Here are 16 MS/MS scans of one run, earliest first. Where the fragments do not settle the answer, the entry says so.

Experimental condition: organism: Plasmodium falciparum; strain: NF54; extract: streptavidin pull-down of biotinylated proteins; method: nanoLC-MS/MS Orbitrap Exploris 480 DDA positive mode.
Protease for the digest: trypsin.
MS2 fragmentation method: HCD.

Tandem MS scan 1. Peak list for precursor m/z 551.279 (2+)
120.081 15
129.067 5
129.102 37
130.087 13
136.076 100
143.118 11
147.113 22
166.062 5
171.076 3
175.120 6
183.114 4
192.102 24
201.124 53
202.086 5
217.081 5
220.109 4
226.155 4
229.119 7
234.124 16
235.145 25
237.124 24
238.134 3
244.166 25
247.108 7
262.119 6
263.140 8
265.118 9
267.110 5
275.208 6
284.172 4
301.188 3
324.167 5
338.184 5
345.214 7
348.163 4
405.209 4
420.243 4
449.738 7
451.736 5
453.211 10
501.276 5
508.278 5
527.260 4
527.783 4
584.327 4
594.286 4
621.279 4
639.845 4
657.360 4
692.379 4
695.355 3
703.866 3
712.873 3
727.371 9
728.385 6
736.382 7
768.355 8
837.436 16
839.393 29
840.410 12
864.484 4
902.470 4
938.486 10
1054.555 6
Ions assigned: 129.10 y1-H2O, 130.09 y1-NH3, 136.08 immonium Y, 147.11 y1, 226.16 y2-H2O, 237.12 a2, 244.17 y2, 247.11 b2-H2O, 265.12 b2, 345.21 y3, 508.28 y4, 736.38 y6, 837.44 y7, 938.49 y8
Best candidate: YTTDIYTPK
ID confidence: confident
PTMs: none | Intensity explained: 42%

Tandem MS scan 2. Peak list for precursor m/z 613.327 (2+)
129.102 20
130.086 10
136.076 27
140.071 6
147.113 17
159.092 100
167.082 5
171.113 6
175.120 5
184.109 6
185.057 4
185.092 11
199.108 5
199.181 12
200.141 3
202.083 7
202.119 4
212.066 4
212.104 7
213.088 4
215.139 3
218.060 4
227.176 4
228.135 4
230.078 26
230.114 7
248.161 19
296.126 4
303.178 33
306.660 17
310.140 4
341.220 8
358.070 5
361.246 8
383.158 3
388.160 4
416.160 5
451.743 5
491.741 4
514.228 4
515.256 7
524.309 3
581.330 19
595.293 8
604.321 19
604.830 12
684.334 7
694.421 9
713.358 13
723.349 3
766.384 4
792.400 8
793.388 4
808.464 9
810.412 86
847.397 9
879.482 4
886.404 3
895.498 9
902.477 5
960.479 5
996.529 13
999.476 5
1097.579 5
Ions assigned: 129.10 y1-H2O, 130.09 y1-NH3, 136.08 immonium Y, 147.11 y1, 202.12 a2, 212.10 b2-H2O, 213.09 b2-NH3, 230.11 b2, 248.16 y2, 361.25 y3, 514.23 b5-H2O, 524.31 y4, 581.33 y5, 604.32 prec-H2O(2+), 684.33 b7-H2O, 694.42 y6, 808.46 y7, 847.40 b8-H2O, 895.50 y8, 960.48 b9-H2O, 996.53 y9, 1097.58 y10
Best candidate: QTTSNIGYLTK
ID confidence: confident
PTMs: none | Intensity explained: 33%

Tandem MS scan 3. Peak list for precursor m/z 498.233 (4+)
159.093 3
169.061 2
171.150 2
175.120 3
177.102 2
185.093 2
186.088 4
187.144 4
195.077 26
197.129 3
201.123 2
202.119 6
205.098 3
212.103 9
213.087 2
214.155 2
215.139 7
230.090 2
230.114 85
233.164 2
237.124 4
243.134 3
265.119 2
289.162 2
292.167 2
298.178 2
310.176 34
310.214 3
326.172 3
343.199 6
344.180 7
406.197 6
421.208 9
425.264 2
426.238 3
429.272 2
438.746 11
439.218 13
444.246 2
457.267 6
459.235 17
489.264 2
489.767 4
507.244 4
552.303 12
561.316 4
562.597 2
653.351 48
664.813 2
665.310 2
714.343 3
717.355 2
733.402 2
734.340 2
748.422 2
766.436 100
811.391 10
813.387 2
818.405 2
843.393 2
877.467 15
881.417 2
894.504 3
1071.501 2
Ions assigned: 175.12 y1, 177.10 a2, 205.10 b2, 406.20 y6(2+), 425.26 y3, 562.60 y13(3+), 664.81 y10(2+), 665.31 y10(2+) isotope, 714.34 y5, 811.39 y6, 843.39 y13(2+)
Best candidate: FGVVEEKEEMPC(+57.02)EHLR isolated at M+1
ID confidence: tentative

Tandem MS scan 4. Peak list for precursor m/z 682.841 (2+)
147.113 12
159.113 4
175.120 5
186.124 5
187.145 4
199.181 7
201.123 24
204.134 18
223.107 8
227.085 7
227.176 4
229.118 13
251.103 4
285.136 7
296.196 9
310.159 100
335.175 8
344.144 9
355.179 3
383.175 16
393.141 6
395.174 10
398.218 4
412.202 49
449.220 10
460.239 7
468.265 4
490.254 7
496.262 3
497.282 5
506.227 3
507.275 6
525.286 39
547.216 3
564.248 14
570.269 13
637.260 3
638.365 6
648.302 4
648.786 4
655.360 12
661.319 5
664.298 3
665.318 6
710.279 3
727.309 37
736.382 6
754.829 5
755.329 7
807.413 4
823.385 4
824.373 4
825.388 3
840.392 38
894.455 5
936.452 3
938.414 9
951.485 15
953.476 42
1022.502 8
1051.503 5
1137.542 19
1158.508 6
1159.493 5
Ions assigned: 147.11 y1, 186.12 y2-H2O, 199.18 int. II-CO, 204.13 y2, 227.18 int. II, 335.18 y3, 393.14 int. YDN, 395.17 b2-NH3, 412.20 b2, 449.22 y4, 468.27 int. K(+226.08)I, 506.23 int. IYDN, 507.28 b3-H2O, 525.29 b3, 547.22 y5-NH3, 564.25 y5, 638.37 b4, 710.28 y6-NH3, 727.31 y6, 840.39 y7, 936.45 y8-NH3, 953.48 y8
Best candidate: GK(+226.08)IIYDNMGK
ID confidence: fairly confident
PTMs: biotinylation on K2 | Intensity explained: 45%

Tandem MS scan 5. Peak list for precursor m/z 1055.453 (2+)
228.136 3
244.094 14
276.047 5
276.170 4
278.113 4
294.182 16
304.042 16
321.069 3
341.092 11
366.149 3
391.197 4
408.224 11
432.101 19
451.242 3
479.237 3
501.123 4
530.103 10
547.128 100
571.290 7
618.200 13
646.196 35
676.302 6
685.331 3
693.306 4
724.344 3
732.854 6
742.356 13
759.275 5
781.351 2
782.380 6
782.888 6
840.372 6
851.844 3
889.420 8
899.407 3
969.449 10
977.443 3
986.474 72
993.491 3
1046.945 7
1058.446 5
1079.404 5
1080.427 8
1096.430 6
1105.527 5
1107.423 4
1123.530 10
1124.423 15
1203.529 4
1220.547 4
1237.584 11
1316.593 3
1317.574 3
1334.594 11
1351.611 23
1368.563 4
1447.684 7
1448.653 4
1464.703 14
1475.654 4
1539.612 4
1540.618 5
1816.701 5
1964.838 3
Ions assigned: 228.14 int. IN, 244.09 int. QD, 276.05 a2, 276.17 y2-H2O, 278.11 int. NY, 294.18 y2, 304.04 b2, 366.15 int. NNH, 391.20 y3-NH3, 408.22 y3, 432.10 b3, 479.24 int. INNH, 530.10 b4-NH3, 547.13 b4, 571.29 y4, 618.20 a5, 646.20 b5, 685.33 y5, 724.34 y12-NH3(2+), 732.85 y12(2+), 742.36 y6, 759.28 b6, 782.38 y13(2+), 782.89 y13(2+) isotope, 851.84 b14(2+), 889.42 y7, 969.45 y8-NH3, 986.47 y8, 1046.95 prec-NH3(2+), 1096.43 a9, 1123.53 y9, 1124.42 b9, 1220.55 y10-NH3, 1237.58 y10, 1334.59 y11-NH3, 1351.61 y11, 1447.68 y12-NH3, 1464.70 y12, 1539.61 b13, 1540.62 b13 isotope, 1816.70 b15
Best candidate: C(+39.99)C(+57.02)QDVINNHPFGNYNFK
ID confidence: fairly confident
PTMs: cyclised carbamidomethylation on C1 and carbamidomethylation on C2 | Intensity explained: 84%

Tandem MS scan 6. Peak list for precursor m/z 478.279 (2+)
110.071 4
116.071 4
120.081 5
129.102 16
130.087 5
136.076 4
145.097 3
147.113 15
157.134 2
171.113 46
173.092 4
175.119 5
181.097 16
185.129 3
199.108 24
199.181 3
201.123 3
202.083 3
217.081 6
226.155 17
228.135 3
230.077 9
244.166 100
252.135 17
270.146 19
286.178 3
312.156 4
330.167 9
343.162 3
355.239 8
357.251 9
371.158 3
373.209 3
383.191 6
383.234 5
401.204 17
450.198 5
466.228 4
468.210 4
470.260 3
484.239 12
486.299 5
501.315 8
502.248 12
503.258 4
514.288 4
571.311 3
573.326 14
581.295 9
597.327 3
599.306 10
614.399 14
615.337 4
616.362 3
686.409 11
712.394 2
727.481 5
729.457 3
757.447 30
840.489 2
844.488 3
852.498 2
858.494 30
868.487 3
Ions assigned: 129.10 y1-H2O, 130.09 y1-NH3, 145.10 int. TA-CO, 147.11 y1, 157.13 int. AI-CO, 171.11 a2, 173.09 int. TA, 181.10 b2-H2O, 185.13 int. AI, 199.11 b2, 201.12 int. IS, 217.08 int. SE, 226.16 y2-H2O, 244.17 y2, 252.14 b3-H2O, 270.15 b3, 286.18 int. TAI, 312.16 int. ISE-H2O, 330.17 int. ISE, 357.25 y3, 373.21 int. TAIS, 383.23 b4, 401.20 int. AISE, 470.26 b5, 486.30 y4, 571.31 a6, 573.33 y5, 581.30 b6-H2O, 599.31 b6, 686.41 y6, 712.39 b7, 757.45 y7, 840.49 y8-H2O, 858.49 y8
Best candidate: PTAISEIPK
ID confidence: confident
PTMs: none | Intensity explained: 75%

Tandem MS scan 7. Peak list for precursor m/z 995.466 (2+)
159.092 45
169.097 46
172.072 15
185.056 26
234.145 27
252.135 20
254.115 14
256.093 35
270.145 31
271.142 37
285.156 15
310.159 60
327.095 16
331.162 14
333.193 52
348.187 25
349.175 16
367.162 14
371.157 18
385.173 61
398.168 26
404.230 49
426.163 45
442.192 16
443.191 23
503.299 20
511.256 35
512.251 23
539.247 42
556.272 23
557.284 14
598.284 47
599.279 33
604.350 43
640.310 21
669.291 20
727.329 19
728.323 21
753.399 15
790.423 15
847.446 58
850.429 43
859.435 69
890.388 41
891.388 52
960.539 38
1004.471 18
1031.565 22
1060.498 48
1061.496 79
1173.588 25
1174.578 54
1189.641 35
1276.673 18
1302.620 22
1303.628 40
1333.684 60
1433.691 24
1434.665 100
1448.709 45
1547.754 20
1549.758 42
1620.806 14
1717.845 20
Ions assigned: 234.15 y2, 254.12 b3-H2O, 271.14 int. VGN, 331.16 y3-H2O, 349.18 y3, 426.16 b5-NH3, 443.19 b5, 512.25 y4, 539.25 b6-NH3, 556.27 b6, 599.28 y5, 728.32 y6, 891.39 y7, 1004.47 y8, 1061.50 y9, 1174.58 y10, 1303.63 y11, 1434.67 y12, 1547.75 y13
Best candidate: GDVGNIMELGIYESYN(+0.98)SK
ID confidence: leaning

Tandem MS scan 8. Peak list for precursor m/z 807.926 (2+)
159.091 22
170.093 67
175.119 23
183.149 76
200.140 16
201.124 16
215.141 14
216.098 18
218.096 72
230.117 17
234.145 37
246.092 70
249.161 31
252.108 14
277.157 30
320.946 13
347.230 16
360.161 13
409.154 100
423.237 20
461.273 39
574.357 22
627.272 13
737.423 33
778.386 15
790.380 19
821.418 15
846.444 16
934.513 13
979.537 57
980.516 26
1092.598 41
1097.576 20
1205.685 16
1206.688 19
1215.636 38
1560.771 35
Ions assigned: 201.12 int. LS, 218.10 a2, 234.15 y2, 246.09 b2, 249.16 int. YL-CO, 277.16 int. YL, 347.23 y3, 409.15 b3, 461.27 y4, 574.36 y5, 737.42 y6, 1092.60 y9, 1205.69 y10, 1206.69 y10 isotope
Best candidate: NMYLINQYINLSK isolated at M+1
ID confidence: confident
PTMs: none | Intensity explained: 48%

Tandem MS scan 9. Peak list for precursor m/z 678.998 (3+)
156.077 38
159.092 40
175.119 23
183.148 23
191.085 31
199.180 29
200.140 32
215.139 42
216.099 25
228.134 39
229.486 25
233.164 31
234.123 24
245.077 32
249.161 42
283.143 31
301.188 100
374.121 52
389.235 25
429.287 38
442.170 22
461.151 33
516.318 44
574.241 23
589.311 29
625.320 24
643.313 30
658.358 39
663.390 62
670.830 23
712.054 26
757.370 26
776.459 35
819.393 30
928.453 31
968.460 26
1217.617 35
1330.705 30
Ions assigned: 191.09 a2, 301.19 y3, 374.12 int. DEE, 429.29 y4, 461.15 int. SDEE, 516.32 y5, 663.39 y6, 776.46 y7, 1217.62 y10, 1330.71 y11
Best candidate: MSDEEIIDYYLFSKPGK
ID confidence: fairly confident
PTMs: none | Intensity explained: 36%

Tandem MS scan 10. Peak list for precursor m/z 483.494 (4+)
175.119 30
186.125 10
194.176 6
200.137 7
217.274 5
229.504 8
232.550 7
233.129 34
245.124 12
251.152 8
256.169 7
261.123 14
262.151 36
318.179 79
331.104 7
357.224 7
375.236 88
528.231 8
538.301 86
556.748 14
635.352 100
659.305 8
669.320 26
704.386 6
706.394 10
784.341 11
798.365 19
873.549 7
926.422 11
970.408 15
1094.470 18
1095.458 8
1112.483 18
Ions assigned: 175.12 y1, 233.13 int. PY-CO, 245.12 y2-NH3, 256.17 b3, 261.12 int. PY, 262.15 y2, 318.18 y5(2+), 357.22 y3-H2O, 375.24 y3, 538.30 y4, 635.35 y5, 669.32 b6, 706.39 y6, 798.37 b7, 926.42 b8, 1094.47 b10-H2O, 1095.46 b10-NH3, 1112.48 b10
Best candidate: AALELFEQEGLAPYLSR + an aluminium ion in place of three protons (+23.958 Da) (site open)
ID confidence: fairly confident

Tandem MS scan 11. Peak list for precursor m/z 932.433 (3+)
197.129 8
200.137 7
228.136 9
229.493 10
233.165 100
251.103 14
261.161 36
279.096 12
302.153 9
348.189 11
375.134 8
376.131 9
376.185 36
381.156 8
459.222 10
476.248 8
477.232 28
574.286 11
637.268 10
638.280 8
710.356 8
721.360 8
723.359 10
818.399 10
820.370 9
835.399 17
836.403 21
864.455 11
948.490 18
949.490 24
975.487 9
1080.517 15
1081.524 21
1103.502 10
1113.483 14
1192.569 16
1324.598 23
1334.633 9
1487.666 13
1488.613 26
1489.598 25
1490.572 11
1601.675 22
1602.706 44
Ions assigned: 375.13 int. EMN, 376.19 b7(2+), 381.16 b3, 574.29 y4, 638.28 b6, 864.46 b8, 1113.48 y8, 1324.60 b22(2+), 1488.61 y11, 1601.68 y12
Best candidate: ENHLSGIINNTIDMEMNYMTYYK isolated at M+1
ID confidence: leaning

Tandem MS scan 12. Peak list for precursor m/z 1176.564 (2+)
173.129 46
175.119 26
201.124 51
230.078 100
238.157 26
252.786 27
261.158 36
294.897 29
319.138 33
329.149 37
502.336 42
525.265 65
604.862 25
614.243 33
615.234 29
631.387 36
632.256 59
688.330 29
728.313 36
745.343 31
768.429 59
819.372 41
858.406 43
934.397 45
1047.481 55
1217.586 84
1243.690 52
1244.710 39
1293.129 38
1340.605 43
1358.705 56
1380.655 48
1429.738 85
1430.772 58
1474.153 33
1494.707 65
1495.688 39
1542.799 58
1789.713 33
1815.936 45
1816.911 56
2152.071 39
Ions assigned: 230.08 b2, 261.16 y2, 329.15 b3, 525.27 y4, 614.24 b6-H2O, 615.23 b6-NH3, 632.26 b6, 688.33 y5, 728.31 b7-NH3, 745.34 b7, 819.37 y6, 858.41 b8, 934.40 y7, 1047.48 y8, 1217.59 y10, 1380.66 y11, 1494.71 y12
Best candidate: NN(+0.98)VSSEIINYGIIDMYTYNK
ID confidence: tentative
Alternative assignments: N(+0.98)NVSSEIINYGIIDMYTYNK - tentative
The fragments leave the site open.

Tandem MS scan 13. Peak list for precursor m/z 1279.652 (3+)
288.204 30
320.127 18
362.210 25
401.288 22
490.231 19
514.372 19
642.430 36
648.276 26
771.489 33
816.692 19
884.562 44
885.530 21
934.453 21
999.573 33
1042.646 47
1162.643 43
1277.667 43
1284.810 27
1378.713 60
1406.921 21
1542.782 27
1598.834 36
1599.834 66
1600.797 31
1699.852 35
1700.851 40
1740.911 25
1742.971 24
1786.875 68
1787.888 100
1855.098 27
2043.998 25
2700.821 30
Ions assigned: 288.20 y2, 320.13 b3-H2O, 401.29 y3, 490.23 b5-H2O, 514.37 y4, 642.43 y5, 884.56 y7, 999.57 y8, 1162.64 y9, 1277.67 y10, 1378.71 y11, 1598.83 y13, 1599.83 y13 isotope, 1699.85 y14, 1700.85 y14 isotope, 1786.88 y15, 1787.89 y15 isotope, 2044.00 y18
Best candidate: SYSIGIANPISLNVNSYGTVSTGYTDYDLEQIILR
ID confidence: fairly confident
PTMs: none | Intensity explained: 65%

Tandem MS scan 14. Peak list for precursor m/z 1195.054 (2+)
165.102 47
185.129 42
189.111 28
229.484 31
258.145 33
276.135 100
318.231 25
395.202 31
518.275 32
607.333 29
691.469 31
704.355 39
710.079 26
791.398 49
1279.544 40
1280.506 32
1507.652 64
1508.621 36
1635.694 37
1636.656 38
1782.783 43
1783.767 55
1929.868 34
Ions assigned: 185.13 b2, 258.15 y2-H2O, 276.14 int. FQ, 518.28 y4, 607.33 b5, 704.36 y5, 791.40 y6, 1279.54 y10, 1507.65 y12, 1635.69 y13, 1782.78 y14, 1929.87 y15
Best candidate: ALFQFFQDLDDEESWIEEK
ID confidence: confident
PTMs: none | Intensity explained: 59%

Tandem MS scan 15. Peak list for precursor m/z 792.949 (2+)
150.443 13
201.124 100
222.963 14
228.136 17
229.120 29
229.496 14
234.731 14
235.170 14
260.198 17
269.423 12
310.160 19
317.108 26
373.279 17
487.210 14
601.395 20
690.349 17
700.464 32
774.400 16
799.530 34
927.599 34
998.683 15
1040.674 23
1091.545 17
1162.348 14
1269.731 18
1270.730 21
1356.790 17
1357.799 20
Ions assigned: 201.12 a2, 228.14 int. NI, 229.12 b2, 260.20 y2, 317.11 int. SN(+0.98)N, 373.28 y3, 601.40 y5, 700.46 y6, 799.53 y7, 927.60 y8, 1040.67 y9, 1269.73 y11, 1270.73 y11 isotope, 1356.79 y12, 1357.80 y12 isotope
Best candidate: DLSN(+0.98)NIQVVLDLLK
ID confidence: tentative
Alternative assignments: DLSNN(+0.98)IQVVLDLLK - doubtful

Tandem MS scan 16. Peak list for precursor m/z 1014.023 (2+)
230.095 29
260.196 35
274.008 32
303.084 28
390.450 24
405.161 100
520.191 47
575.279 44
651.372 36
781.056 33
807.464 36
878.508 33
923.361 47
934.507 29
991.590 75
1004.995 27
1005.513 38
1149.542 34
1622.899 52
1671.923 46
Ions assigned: 230.10 a2, 260.20 y2, 405.16 b3, 520.19 b4, 651.37 y5, 807.46 y7, 878.51 y8, 923.36 b8, 991.59 y9, 1005.00 prec-H2O(2+), 1005.51 prec-NH3(2+), 1149.54 b10, 1622.90 y15
Best candidate: C(+57.02)PFN(+0.98)GQFAILAGVYEVIK
ID confidence: fairly confident
PTMs: carbamidomethylation on C1 and deamidation on N4 | Intensity explained: 71%